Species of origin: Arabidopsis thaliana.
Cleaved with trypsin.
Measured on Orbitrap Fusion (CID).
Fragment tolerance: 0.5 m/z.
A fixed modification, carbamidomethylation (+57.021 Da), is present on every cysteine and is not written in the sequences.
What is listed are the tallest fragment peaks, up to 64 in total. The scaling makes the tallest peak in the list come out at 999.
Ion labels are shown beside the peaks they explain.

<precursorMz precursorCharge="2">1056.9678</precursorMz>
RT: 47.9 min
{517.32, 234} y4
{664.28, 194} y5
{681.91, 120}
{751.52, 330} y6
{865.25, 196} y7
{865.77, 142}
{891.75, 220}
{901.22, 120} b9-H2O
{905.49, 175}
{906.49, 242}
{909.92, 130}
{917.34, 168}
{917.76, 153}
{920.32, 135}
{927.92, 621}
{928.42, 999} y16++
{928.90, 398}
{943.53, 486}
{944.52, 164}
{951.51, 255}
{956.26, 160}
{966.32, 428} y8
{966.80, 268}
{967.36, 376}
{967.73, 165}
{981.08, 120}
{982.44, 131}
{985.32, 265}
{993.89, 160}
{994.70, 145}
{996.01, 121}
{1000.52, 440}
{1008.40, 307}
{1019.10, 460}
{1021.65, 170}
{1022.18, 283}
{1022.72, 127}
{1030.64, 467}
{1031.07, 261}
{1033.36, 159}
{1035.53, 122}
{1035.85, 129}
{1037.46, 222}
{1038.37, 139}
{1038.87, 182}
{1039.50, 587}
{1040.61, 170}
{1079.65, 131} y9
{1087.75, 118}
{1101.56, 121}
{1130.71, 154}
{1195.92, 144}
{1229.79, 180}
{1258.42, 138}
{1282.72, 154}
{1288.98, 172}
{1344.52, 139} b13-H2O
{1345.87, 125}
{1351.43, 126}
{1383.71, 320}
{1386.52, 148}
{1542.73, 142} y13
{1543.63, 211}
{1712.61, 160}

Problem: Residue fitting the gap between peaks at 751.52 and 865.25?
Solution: Subtraction gives 113.73, which matches the residue mass of asparagine (N) (114.04).

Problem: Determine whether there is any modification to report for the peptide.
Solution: The answer is no.

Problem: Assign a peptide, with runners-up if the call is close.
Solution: SGNPTNCTSDITNSFDQVR
Certainty: 0.99
Close rivals: -